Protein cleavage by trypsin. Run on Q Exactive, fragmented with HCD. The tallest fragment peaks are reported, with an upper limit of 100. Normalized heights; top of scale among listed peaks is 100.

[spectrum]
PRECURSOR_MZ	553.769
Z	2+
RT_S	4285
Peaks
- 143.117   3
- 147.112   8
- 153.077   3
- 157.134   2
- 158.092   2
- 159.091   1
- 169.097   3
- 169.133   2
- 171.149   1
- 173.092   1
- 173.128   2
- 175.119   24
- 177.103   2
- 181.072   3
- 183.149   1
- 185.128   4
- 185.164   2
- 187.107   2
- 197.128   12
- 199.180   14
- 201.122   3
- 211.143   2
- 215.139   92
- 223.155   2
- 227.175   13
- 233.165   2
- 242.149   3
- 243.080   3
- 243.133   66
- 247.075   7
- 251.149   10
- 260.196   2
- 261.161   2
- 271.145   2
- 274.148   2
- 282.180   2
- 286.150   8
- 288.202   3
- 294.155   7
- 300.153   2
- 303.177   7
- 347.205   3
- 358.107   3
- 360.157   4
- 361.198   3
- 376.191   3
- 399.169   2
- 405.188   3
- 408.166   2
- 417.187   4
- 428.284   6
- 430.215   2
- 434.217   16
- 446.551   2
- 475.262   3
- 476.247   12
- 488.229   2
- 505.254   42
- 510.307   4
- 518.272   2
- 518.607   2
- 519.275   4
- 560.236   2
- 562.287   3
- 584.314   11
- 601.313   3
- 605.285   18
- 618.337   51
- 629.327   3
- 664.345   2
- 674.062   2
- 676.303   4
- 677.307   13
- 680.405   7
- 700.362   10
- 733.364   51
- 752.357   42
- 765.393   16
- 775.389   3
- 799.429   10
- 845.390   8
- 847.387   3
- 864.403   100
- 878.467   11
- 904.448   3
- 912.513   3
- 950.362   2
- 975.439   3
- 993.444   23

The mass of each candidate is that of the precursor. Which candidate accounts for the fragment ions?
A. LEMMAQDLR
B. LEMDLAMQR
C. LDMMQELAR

Option B, LEMDLAMQR. The matched b and y ions number 6 for A, 9 for B and 3 for C.

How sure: secure
Peak annotations: 864.403: y7, 215.139: a2, 243.133: b2, 618.337: y5, 733.364: y6, 505.254: y4, 175.119: y1, 993.444: y8, 434.217: y3, 286.150: y2-NH3, 247.075: internal MD, 303.177: y2, 360.157: internal MDL, 417.187: y3-NH3, 185.128: internal LA, 975.439: y8-H2O, 601.313: y5-NH3, 300.153: internal DLA, 488.229: y4-NH3, 158.092: y1-NH3, 157.134: internal LA-CO